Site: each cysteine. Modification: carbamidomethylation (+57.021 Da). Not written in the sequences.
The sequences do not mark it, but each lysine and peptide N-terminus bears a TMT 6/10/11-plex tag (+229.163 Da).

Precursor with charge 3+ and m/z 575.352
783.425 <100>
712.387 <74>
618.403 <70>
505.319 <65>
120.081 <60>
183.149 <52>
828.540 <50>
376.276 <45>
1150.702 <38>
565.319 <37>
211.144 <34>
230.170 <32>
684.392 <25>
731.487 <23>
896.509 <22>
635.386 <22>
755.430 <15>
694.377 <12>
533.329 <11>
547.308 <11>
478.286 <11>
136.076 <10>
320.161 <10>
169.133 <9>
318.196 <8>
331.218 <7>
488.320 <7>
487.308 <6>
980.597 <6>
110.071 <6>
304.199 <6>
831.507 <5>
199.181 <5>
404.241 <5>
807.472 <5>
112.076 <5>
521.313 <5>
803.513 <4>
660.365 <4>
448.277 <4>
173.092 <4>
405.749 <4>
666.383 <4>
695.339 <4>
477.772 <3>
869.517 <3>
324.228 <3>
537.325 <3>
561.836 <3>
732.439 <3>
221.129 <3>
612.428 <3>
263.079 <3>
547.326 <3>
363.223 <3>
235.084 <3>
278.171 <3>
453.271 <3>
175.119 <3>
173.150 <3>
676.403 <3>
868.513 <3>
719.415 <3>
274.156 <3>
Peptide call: TFSFAIPLIEK
How sure: 0.99
PTMs: only the fixed ones
Molecular formula: C78[13C]8H136N14[15N]2O20
Monoisotopic mass: 1723.0326 Da
Explained intensity: 76%
From protein: Nucleolar RNA helicase 2 (DDX21, Q9NR30)
Position in protein: 237-247
Neutral mass: 1723.034 Da
Order taken from the database: none
Assigned peaks: y1 at 376.28 | y2 at 505.32 | y3 at 618.40 | y4 at 731.49 | y5 at 828.54 | b1 at 331.22 | b2 at 478.29 | b3 at 565.32 | b4 at 712.39 | b5 at 783.43 | b6 at 896.51 | y2-H2O at 487.31 | b3-H2O at 547.31 | b4-H2O at 694.38 | a3 at 537.33 | a4 at 684.39 | a5 at 755.43 | a6 at 868.51 | int IP-CO at 183.15 | int IP at 211.14 | int IPL at 324.23 | int PLIE at 453.27 | imm. F at 120.08 | cleaved tag at 230.17

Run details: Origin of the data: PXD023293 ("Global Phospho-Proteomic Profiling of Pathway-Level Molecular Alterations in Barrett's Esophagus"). The biological material was derived from Homo sapiens. Sample conditions: material: esophageal biopsy; multiplexed: Barrett's esophagus, paired adjacent normal and non-Barrett's control biopsies. The digesting enzyme was trypsin. Analysis was carried out on Q Exactive HF-X. Peaks come from MaxQuant's processed lists, in which most multiply charged fragments are given as 1+.